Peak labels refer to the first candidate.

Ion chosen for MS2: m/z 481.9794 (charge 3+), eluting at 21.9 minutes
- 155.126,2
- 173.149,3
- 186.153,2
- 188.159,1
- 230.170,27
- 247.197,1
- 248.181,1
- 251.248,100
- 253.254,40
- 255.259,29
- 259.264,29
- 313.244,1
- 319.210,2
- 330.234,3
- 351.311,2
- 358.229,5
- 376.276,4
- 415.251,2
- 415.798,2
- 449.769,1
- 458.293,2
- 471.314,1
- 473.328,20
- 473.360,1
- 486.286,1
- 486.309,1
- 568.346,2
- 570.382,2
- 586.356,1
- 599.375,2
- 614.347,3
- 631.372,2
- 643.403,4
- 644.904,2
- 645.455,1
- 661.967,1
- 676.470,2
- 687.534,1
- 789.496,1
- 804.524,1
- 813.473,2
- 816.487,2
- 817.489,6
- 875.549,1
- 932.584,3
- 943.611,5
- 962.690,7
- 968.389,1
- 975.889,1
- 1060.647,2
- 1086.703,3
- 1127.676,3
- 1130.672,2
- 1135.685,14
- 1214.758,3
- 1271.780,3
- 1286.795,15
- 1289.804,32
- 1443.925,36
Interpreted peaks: y1 376.276; y2 473.328; y3^2 415.798; y6 1086.703; b1 358.229; b2 415.251; b3 486.286; b4 614.347; b5^2 486.309; y4-NH3^2 471.314; a1 330.234; a3 458.293; a4 586.356; p 1443.925; cleaved tag 230.170
Hits: {"(tmt)-QGAQK(tmt)PK(tmt)": "highly likely"}
Chemical formula: C56[13C]12H117N14[15N]3O16 | Monoisotopic mass: 1442.9178 Da | Mass error: -1.0 ppm | Cleavages seen: 6 of 6 | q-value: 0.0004 | Neutral mass: 1442.916 Da

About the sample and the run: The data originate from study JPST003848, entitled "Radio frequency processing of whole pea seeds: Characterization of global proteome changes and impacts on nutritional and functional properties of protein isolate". The sample under study is from Lathyrus oleraceus subsp. oleraceus. Experimental condition: material: seed protein isolate. The protease here was trypsin. Which instrument? Q Exactive.